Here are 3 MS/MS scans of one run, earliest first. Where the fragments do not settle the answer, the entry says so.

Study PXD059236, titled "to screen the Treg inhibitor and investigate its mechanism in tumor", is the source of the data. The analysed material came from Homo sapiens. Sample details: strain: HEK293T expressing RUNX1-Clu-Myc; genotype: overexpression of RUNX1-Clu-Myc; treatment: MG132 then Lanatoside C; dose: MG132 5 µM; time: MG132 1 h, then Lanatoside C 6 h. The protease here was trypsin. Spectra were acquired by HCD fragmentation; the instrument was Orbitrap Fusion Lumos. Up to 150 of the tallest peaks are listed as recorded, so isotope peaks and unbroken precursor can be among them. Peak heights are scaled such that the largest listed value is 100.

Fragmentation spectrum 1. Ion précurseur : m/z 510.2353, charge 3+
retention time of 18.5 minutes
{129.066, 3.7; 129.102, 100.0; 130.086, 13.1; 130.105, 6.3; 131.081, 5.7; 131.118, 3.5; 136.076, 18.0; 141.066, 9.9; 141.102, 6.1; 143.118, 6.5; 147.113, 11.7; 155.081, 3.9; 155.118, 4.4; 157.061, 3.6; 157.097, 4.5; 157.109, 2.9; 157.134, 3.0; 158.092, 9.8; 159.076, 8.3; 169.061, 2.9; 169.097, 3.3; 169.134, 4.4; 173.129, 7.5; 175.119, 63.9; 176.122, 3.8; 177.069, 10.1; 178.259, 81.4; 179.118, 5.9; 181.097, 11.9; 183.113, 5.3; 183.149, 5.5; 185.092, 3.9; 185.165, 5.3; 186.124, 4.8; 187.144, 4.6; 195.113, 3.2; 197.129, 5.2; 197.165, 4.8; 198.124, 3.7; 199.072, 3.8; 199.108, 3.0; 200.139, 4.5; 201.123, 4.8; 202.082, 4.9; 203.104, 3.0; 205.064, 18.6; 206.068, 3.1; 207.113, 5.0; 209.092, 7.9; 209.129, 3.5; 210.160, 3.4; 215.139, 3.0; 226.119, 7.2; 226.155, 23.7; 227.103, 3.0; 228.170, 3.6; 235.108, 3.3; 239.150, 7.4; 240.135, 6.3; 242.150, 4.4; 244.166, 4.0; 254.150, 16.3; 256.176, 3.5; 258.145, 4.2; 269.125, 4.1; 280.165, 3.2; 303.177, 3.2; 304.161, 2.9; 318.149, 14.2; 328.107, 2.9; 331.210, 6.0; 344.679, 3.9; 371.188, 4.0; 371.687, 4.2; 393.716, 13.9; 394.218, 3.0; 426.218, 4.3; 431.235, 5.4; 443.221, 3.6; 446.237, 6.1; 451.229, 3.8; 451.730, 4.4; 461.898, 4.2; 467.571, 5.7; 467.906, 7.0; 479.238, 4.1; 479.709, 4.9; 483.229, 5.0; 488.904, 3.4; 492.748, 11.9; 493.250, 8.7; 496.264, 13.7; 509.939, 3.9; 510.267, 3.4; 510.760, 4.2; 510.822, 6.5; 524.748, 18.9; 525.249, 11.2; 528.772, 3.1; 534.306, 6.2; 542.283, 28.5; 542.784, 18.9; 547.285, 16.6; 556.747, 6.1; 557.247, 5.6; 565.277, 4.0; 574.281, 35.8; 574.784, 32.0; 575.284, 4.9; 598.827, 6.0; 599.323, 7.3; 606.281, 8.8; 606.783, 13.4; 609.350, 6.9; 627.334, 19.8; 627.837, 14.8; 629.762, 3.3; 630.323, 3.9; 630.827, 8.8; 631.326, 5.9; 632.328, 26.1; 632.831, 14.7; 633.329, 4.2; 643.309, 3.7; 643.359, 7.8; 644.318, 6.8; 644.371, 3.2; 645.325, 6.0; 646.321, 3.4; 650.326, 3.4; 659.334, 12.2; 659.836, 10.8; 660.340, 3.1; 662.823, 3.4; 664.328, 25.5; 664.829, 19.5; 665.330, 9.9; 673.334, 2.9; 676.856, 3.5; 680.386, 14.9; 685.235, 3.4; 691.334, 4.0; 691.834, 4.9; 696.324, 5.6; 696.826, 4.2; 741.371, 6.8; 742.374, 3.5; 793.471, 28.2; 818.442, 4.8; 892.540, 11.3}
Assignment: M(ox)GLVM(diox)DRMGSVER (confidence 0.25); else M(ox)GLVMDRM(diox)GSVER (confidence 0.10)
Peak assignments, assuming the first:
y1: 175.119
y2: 304.161
y5: 547.285
y9^2: 556.747
y10^2: 606.281
y11^2: 662.823
y12^2: 691.334
b2: 205.064
b3: 318.149
y1-H2O: 157.109
y1-NH3: 158.092
b2-CH4SO: 141.066
b3-CH4SO: 254.150
a2: 177.069
parent-CH4SO^3: 488.904
y1+i: 176.122
b2+i: 206.068
y9^2+i: 557.247
y12^2+i: 691.834

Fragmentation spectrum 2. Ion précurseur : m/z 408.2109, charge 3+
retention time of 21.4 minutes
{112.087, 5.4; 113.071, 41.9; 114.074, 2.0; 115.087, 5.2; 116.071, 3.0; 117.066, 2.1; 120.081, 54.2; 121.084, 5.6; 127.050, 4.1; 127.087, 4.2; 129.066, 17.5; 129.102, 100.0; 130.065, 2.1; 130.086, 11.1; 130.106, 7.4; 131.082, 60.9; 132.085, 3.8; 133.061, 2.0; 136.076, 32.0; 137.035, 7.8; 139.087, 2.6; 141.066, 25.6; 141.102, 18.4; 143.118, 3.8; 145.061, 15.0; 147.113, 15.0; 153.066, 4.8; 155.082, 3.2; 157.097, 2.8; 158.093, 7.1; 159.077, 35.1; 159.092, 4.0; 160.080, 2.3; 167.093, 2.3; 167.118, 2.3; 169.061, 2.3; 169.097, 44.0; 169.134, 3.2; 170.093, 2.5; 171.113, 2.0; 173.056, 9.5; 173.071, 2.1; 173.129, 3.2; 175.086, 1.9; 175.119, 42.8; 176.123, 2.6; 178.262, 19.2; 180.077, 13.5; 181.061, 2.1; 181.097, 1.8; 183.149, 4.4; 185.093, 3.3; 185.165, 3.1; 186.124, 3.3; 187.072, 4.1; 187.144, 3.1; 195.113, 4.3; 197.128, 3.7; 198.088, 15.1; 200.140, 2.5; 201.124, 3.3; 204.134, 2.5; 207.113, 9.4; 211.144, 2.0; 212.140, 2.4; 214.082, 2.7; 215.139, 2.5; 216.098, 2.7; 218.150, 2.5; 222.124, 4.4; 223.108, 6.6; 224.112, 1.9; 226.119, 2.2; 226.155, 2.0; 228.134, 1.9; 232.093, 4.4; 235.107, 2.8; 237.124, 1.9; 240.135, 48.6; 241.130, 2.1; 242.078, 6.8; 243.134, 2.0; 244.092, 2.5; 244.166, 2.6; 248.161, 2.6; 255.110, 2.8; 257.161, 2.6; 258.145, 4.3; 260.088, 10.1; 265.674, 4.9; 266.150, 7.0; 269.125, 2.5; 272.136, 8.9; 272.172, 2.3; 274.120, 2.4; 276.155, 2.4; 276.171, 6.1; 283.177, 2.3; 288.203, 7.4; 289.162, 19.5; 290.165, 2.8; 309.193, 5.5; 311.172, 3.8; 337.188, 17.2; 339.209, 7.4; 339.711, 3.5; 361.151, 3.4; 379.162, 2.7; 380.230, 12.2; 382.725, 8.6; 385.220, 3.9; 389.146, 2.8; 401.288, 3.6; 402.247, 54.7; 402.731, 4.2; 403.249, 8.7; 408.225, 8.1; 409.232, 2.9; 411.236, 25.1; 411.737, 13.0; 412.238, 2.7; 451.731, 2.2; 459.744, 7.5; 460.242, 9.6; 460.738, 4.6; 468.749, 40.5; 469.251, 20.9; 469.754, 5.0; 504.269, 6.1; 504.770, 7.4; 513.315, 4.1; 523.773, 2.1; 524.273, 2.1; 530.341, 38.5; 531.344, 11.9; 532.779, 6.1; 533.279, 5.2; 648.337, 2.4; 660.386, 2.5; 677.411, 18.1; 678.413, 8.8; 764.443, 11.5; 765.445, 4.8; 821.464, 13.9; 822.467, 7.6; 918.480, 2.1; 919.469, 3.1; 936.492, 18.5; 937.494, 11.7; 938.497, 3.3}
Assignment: GTGAN(deam)GSFKLNR (confidence 0.99)
Peak assignments:
y1: 175.119
y2: 289.162
y3: 402.247
y4: 530.341
y4^2: 265.674
y5: 677.411
y5^2: 339.209
y6: 764.443
y6^2: 382.725
y7: 821.464
y7^2: 411.236
y8: 936.492
y8^2: 468.749
y9^2: 504.269
y10^2: 532.779
b2: 159.077
b3: 216.098
y1-NH3: 158.093
y2-NH3: 272.136
y3-NH3: 385.220
y4-NH3: 513.315
y4-NH3^2: 257.161
y5-NH3: 660.386
y8-H2O: 918.480
y8-NH3: 919.469
y8-H2O^2: 459.744
y10-H2O^2: 523.773
b2-H2O: 141.066
b3-H2O: 198.088
b4-H2O: 269.125
a2: 131.082
int(GS-CO): 117.066
int(GS-H2O): 127.050
int(GA): 129.066
int(GS): 145.061
int(N(deam)G): 173.056
int(AN(deam)): 187.072
int(LN-CO): 200.140
int(SF-CO): 207.113
int(LN): 228.134
int(SF): 235.107
int(N(deam)GS-H2O): 242.078
int(GAN(deam)): 244.092
int(N(deam)GS): 260.088
int(FK): 276.171
immonium R-NH3: 112.087
immonium F: 120.081
immonium F+i: 121.084
a2+i: 132.085
b2+i: 160.080
y1+i: 176.123
y2+i: 290.165
y5^2+i: 339.711
y3+i: 403.249
y7^2+i: 411.737
y7^2+2i: 412.238
y8^2+i: 469.251
y8^2+2i: 469.754
y9^2+i: 504.770
y10-H2O^2+i: 524.273
y4+i: 531.344
y10^2+i: 533.279
y5+i: 678.413
y6+i: 765.445
y7+i: 822.467
y8+i: 937.494
y8+2i: 938.497

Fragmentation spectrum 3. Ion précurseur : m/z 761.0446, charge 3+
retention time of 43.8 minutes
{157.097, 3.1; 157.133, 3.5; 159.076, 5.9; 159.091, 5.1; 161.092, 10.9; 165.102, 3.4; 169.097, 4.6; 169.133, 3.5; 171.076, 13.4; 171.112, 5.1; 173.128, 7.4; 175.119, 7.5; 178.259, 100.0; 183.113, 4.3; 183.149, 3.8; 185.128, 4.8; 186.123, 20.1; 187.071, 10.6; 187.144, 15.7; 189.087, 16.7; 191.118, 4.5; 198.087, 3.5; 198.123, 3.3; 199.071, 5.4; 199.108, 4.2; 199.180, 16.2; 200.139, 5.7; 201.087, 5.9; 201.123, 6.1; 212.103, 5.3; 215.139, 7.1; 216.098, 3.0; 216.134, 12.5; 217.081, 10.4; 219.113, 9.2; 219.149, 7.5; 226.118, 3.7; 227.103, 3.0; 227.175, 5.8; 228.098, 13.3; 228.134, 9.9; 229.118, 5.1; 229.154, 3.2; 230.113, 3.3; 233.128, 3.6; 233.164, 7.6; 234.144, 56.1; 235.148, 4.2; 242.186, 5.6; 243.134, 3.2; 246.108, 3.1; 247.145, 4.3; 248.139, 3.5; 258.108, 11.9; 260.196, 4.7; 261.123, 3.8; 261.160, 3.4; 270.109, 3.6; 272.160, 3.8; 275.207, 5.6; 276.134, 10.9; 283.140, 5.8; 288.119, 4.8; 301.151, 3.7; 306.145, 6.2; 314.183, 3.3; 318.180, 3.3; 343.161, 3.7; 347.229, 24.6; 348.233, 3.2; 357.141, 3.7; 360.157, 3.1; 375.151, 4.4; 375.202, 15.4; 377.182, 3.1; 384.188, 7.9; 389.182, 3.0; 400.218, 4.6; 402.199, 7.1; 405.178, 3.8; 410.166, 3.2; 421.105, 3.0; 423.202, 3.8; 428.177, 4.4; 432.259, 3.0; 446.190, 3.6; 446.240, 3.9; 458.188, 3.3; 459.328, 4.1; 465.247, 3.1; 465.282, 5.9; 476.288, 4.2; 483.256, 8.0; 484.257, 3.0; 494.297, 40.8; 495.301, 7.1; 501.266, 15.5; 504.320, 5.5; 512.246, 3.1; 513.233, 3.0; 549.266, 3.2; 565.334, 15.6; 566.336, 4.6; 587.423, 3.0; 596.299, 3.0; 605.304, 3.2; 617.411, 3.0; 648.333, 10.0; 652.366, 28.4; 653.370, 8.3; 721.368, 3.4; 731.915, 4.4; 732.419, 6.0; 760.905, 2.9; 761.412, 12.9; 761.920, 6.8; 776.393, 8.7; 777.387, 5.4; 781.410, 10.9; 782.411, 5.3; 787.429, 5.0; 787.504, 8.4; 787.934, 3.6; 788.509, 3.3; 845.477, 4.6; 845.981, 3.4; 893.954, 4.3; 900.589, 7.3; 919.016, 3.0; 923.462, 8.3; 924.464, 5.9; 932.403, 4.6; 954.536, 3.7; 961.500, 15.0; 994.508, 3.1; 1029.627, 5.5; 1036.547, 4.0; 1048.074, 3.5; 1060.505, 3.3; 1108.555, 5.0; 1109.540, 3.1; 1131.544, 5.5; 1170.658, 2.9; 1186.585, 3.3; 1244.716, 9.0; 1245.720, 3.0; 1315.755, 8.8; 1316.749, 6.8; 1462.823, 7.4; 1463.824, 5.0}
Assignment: TDGKVFQFLNAKC(triox)ESAFLSK (confidence 0.90)
Peak assignments:
y2: 234.144
y3: 347.229
y4: 494.297
y5: 565.334
y6: 652.366
y7: 781.410
y8: 932.403
y9: 1060.505
y10: 1131.544
b2: 217.081
b4: 402.199
b5: 501.266
b6: 648.333
b7: 776.393
b8: 923.462
b9: 1036.547
y2-H2O: 216.134
y4-H2O: 476.288
y8-NH3^2: 458.188
b2-H2O: 199.071
b4-H2O: 384.188
b5-H2O: 483.256
a2: 189.087
a3: 246.108
int(ESA-H2O): 270.109
int(ESA): 288.119
int(DGK): 301.151
int(SAF): 306.145
int(NAK): 314.183
int(VFQ): 375.202
int(DGKV): 400.218
int(FQF): 423.202
int(GKVF): 432.259
int(FLNA): 446.240
y2+i: 235.148
y3+i: 348.233
b5-H2O+i: 484.257
y4+i: 495.301
y5+i: 566.336
y6+i: 653.370
y7+i: 782.411
b8+i: 924.464